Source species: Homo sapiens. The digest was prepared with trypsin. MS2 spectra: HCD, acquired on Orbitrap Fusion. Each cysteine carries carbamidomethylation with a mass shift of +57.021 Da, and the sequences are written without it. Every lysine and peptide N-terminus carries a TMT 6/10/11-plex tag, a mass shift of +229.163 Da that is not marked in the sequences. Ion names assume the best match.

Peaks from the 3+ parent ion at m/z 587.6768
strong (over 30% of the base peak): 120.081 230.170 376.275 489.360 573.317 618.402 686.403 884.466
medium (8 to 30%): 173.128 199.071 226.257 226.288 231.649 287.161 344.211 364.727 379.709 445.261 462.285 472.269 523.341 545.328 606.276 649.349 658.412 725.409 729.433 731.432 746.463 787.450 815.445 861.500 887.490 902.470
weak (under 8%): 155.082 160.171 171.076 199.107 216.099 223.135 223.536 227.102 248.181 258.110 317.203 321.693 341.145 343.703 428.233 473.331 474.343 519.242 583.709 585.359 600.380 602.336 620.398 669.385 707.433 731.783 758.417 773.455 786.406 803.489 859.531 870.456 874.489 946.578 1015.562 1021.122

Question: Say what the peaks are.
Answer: 376.275 is y(1) +K, 489.360 is y(2) +I, 618.402 is y(3) +E, 746.463 is y(4) +Q, 946.578 is y(6) +SL, 317.203 is b(1) +S, 445.261 is b(2) +Q, 573.317 is b(3) +Q, 686.403 is b(4) +L, 815.445 is b(5) +E, 902.470 is b(6) +S, 1015.562 is b(7) +L, 729.433 is y(4)-NH3, 364.727 is y(4)-H2O++, 428.233 is b(2)-NH3, 884.466 is b(6)-H2O, 545.328 is a(3), 658.412 is a(4), 787.450 is a(5), 874.489 is a(6), 258.110 is int(QE), 230.170 is cleaved tag

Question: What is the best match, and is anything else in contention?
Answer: SQQLESLQEIK, probability 99%

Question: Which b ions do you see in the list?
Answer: b1, b2, b3, b4, b5, b6 and b7.

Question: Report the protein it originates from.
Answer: Rab GTPase-binding effector protein 1 (RABEP1, Q15276), residues 766 to 776.

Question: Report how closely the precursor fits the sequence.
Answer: Calculated m/z: 587.6768; error: 0.0 ppm.